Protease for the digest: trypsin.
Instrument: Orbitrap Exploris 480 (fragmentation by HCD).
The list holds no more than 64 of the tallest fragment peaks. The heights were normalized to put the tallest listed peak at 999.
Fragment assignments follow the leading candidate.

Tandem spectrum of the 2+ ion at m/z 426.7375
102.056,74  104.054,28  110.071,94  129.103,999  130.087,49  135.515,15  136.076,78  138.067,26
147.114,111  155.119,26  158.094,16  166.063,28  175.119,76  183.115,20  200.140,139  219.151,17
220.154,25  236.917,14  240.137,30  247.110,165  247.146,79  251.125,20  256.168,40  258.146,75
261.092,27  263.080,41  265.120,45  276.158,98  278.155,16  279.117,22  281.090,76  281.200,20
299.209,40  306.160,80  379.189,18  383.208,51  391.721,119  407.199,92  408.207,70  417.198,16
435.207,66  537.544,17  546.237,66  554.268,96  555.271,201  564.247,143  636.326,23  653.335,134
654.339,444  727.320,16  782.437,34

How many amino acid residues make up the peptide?
The peptide has 7 residues.

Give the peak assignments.
147.11 y1 | 276.16 y2 | 407.20 y3 | 554.27 y4 | 653.34 y5 | 200.14 b2 | 299.21 b3 | 129.10 y1-H2O | 130.09 y1-NH3 | 258.15 y2-H2O | 183.12 b2-NH3 | 281.20 b3-H2O | 102.06 imm. E | 104.05 imm. M

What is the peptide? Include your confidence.
AKVFMEK (confidence 99%)